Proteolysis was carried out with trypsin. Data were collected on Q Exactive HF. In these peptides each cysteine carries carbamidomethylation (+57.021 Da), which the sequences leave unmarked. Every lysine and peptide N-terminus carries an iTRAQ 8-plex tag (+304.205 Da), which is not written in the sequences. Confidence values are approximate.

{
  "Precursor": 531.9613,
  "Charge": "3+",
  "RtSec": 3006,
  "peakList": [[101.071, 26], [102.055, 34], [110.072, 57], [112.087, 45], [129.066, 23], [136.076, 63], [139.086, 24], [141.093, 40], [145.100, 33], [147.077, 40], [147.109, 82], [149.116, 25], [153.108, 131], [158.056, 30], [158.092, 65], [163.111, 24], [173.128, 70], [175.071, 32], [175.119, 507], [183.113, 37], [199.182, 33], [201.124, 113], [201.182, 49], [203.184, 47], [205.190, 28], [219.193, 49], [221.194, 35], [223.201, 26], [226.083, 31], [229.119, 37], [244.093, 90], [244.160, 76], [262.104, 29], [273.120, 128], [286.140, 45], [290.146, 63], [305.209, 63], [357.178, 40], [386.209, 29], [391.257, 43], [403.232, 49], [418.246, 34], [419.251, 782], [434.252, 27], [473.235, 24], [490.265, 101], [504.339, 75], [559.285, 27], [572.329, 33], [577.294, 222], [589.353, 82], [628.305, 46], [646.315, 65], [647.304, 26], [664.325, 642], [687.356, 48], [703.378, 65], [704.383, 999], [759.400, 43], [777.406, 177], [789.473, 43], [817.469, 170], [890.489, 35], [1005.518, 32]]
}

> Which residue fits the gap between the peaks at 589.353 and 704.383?
The separation is 115.030, consistent with aspartate (D) at residue mass 115.027.

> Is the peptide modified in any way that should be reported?
No modification to report.

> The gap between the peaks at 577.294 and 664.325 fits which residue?
The interval measures 87.031 and matches serine (S), residue mass 87.032.

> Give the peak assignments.
175.12,y1
290.15,y2
403.23,y3
490.27,y4
577.29,y5
664.33,y6
777.41,y7
890.49,y8
1005.52,y9
419.25,b1
589.35,b3
704.38,b4
817.47,b5
158.09,y1-NH3
273.12,y2-NH3
386.21,y3-NH3
473.24,y4-NH3
559.29,y5-H2O
646.32,y6-H2O
647.30,y6-NH3
759.40,y7-H2O
572.33,b3-NH3
687.36,b4-NH3
391.26,a1
504.34,a2
789.47,a5
147.08,SS-CO internal
173.13,LS-CO internal
175.07,SS internal
183.11,LS-H2O internal
201.12,LS internal
229.12,DL internal
244.09,SSS-H2O internal
262.10,SSS internal
286.14,IGD internal
112.09,imm R-NH3

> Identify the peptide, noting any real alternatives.
NIGDLLSSSIDR (0.99)

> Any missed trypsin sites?
None.

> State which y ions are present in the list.
y1, y2, y3, y4, y5, y6, y7, y8 and y9.